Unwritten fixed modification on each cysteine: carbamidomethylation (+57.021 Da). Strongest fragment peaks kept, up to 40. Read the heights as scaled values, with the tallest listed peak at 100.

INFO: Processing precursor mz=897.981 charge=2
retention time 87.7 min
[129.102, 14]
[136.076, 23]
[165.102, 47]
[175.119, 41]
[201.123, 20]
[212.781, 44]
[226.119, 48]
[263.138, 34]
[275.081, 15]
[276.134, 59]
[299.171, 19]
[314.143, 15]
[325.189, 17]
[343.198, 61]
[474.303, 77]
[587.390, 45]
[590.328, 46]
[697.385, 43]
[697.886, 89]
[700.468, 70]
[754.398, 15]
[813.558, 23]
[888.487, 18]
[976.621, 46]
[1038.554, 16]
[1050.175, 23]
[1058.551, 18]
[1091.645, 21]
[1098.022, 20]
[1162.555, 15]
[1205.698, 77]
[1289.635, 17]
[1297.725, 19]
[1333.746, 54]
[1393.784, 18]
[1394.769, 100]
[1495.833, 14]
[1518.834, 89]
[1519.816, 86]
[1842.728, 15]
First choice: FQGQQNDYILLSLVR isolated at M+1 [fairly confident, 90%]
Modified residues: none
Theoretical neutral mass: 1792.9472 Da
Explained intensity: 44%
Source protein: RNA helicase aquarius (AQR, O60306)
Residues whose order the peaks leave open: F1-Q2, G3-Q4, S12-V14
Fragment annotation:
[129.102, 14] "?"
[136.076, 23] "imm Y"
[165.102, 47] "?"
[175.119, 41] "y1"
[201.123, 20] "int(LS)"
[212.781, 44] "?"
[226.119, 48] "?"
[263.138, 34] "?"
[275.081, 15] "?"
[276.134, 59] "b2"
[299.171, 19] "?"
[314.143, 15] "int(QGQ)"
[325.189, 17] "?"
[343.198, 61] "?"
[474.303, 77] "y4"
[587.390, 45] "y5"
[590.328, 46] "?"
[697.385, 43] "?"
[697.886, 89] "?"
[700.468, 70] "y6"
[754.398, 15] "?"
[813.558, 23] "y7"
[888.487, 18] "precursor-H2O^2"
[976.621, 46] "y8"
[1038.554, 16] "?"
[1050.175, 23] "?"
[1058.551, 18] "?"
[1091.645, 21] "y9"
[1098.022, 20] "?"
[1162.555, 15] "?"
[1205.698, 77] "y10"
[1289.635, 17] "?"
[1297.725, 19] "?"
[1333.746, 54] "y11"
[1393.784, 18] "?"
[1394.769, 100] "?"
[1495.833, 14] "?"
[1518.834, 89] "y13"
[1519.816, 86] "?"
[1842.728, 15] "?"

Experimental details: Material from Homo sapiens was analysed. Sample conditions: material: lung tissue; clinical group: adjacent non-malignant lung tissue; method: nanoLC-MS/MS, Q Exactive Plus, data-dependent, label-free. The sample was digested using trypsin. Fragmentation mode: HCD.